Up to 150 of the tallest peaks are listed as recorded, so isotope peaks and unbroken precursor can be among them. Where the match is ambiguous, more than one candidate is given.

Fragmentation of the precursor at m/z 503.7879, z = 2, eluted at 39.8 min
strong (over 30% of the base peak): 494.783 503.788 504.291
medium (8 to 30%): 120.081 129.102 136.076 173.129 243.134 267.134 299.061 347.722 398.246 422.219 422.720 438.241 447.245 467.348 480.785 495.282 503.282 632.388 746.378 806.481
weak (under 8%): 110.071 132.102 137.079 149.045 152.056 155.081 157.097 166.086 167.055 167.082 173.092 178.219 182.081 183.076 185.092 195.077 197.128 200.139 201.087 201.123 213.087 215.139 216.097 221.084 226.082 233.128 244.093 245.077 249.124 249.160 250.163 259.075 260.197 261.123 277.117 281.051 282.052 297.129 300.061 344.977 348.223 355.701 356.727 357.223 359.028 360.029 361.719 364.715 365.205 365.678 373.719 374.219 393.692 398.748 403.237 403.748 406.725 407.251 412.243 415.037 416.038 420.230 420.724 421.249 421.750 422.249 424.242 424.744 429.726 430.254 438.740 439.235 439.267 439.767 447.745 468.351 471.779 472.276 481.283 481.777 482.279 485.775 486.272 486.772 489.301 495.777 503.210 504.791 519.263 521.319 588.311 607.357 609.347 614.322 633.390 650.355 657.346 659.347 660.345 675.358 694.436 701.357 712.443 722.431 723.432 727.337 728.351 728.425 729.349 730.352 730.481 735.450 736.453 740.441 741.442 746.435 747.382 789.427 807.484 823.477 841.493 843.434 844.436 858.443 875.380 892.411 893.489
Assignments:
ion	m/z
precursor^2+	503.788
precursor^2+ M+1	504.291
precursor-H2O^2+	494.783
precursor-H2O^2+ M+1	495.282
F immonium	120.081
y2	267.134
y7	806.481
b7-H2O	722.431
b7	740.441
y1	166.086
a2	173.092
y8^2+	439.267
b7-H2O^2+	361.719
precursor^2+ M+2	504.791
y6	735.450
b8^2+	421.249
y2-H2O	249.124
b8-H2O^2+	412.243
y5	607.357
y7^2+	403.748
y7 M+1	807.484
b8-H2O	823.477
a7	712.443
b7-H2O M+1	723.432
b8^2+ M+1	421.750
y6 M+1	736.453
b2	201.087
b6-H2O	609.347
b7 M+1	741.442
b2-H2O	183.076
b8	841.493
y8^2+ M+1	439.767
b8^2+ M+2	422.249
Peptide call: EAAKRAITF
Confidence: 99%
Competing matches: nothing close
Protein: Cytosolic beta-glucosidase (GBA3, Q9H227)
Organism: Homo sapiens
Measured neutral mass: 1005.561 Da
Residues whose order the peaks leave open: R5-I7

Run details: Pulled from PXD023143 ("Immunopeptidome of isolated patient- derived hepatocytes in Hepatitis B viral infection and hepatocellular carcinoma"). Organism(s): Homo sapiens. Data were acquired on peptides that had not been treated with a protease. The measurements used Orbitrap Fusion Lumos as the mass spectrometer and HCD for fragmentation.